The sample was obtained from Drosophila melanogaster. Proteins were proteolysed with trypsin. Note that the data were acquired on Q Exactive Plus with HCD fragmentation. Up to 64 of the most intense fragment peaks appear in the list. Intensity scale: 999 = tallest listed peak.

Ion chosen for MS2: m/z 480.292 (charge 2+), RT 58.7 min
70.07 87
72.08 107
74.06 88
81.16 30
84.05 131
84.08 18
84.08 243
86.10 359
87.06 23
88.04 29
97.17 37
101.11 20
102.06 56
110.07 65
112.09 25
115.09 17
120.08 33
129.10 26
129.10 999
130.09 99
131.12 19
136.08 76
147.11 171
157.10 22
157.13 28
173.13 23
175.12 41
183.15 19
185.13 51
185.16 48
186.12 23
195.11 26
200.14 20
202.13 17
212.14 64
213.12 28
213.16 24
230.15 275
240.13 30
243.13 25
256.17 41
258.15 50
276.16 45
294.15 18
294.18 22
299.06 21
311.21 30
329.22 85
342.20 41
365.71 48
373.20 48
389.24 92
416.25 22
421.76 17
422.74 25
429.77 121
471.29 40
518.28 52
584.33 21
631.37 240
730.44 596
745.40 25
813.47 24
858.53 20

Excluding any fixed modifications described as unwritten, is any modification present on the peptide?
None.

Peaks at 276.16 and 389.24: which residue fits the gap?
gap=113.08; residue=leucine or isoleucine (L/I); residue mass=113.08

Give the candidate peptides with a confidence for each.
TKVLELEK (very strong)

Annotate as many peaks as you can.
{"72.08": "immonium V", "74.06": "a_1", "84.05": "immonium E-H2O", "84.08": "immonium K-NH3", "86.10": "immonium L/I", "101.11": "immonium K", "102.06": "immonium E", "129.10": "y_1-H2O", "130.09": "y_1-NH3", "147.11": "y_1", "185.16": "VL-CO internal", "212.14": "b_2-H2O", "213.12": "b_2-NH3", "213.16": "VL internal", "230.15": "b_2", "243.13": "LE internal", "258.15": "y_2-H2O", "276.16": "y_2", "311.21": "b_3-H2O", "329.22": "b_3", "342.20": "VLE internal", "389.24": "y_3", "429.77": "y_7++", "471.29": "parent-H2O++", "518.28": "y_4", "631.37": "y_5", "730.44": "y_6", "813.47": "b_7", "858.53": "y_7"}

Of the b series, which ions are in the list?
b2, b3 and b7.

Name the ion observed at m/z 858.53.
Ion: y_7. m/z: 858.53. Corresponds to the last 7 residues (KVLELEK), charge 1+.

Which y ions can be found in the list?
y1, y2, y3, y4, y5, y6 and y7.

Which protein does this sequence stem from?
Myosin heavy chain, non-muscle (zip, Q99323), residues 1525 to 1532.